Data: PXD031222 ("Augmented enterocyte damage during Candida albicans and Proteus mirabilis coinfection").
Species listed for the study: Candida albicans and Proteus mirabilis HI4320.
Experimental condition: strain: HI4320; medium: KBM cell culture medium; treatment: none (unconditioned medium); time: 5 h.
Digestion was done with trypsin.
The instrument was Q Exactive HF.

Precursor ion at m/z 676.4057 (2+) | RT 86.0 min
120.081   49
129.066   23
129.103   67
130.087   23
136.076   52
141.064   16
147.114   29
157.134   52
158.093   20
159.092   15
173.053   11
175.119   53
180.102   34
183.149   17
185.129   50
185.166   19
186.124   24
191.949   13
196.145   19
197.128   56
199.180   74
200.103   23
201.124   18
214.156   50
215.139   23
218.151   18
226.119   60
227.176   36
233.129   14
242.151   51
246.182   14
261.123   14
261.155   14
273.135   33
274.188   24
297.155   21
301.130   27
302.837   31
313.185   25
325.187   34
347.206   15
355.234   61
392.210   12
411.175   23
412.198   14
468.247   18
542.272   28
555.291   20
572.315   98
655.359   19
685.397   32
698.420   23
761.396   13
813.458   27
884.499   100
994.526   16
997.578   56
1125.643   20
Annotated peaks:
| m/z | ion |
|---|---|
| 175.119 | y1+ |
| 347.206 | y3+ |
| 572.315 | y5+ |
| 685.397 | y6+ |
| 813.458 | y7+ |
| 884.499 | y8+ |
| 997.578 | y9+ |
| 1125.643 | y10+ |
| 227.176 | b2+ |
| 355.234 | b3+ |
| 158.093 | y1-NH3+ |
| 555.291 | y5-NH3+ |
| 199.180 | a2+ |
| 297.155 | internal PQA |
| 313.185 | internal QIA |
Ranked matches:
1. LLQIAQLPQATR [0.99]
Mods: none
Elemental formula: C60H106N18O17
Theoretical neutral mass: 1350.7983 Da
Error: -1.1 ppm
Share of listed intensity explained: 36%
Cleavages seen: 8 of 11
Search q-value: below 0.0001
Species: Proteus mirabilis
Residues the ladder does not order: P8-Q9, A10-T11